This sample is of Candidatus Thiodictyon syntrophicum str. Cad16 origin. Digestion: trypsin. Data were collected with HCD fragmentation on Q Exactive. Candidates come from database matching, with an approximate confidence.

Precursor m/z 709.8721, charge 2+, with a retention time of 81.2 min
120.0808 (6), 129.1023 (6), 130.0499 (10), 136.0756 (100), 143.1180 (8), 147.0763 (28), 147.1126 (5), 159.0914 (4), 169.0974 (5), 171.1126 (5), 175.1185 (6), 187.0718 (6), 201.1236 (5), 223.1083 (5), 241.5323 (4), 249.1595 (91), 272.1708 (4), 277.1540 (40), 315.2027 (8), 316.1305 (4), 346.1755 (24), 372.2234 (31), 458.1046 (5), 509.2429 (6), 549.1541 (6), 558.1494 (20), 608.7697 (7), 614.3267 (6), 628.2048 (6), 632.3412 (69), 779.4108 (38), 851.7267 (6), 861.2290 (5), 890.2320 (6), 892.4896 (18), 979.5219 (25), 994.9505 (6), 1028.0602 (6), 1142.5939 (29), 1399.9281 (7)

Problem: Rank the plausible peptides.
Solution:
1) YLYSLFPYGPAK: confident

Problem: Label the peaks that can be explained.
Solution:
m/z 120.0808: imm F
m/z 129.1023: y1-H2O
m/z 136.0756: imm Y
m/z 147.1126: y1
m/z 169.0974: PA internal
m/z 201.1236: y2-NH3
m/z 249.1595: a2
m/z 277.1540: b2
m/z 315.2027: y3
m/z 372.2234: y4
m/z 509.2429: b4-H2O
m/z 632.3412: y6
m/z 779.4108: y7
m/z 892.4896: y8
m/z 979.5219: y9
m/z 1142.5939: y10

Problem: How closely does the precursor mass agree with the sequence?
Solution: The deviation from the calculated m/z of 709.8714 is +1.0 ppm.

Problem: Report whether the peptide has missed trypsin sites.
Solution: No site was missed.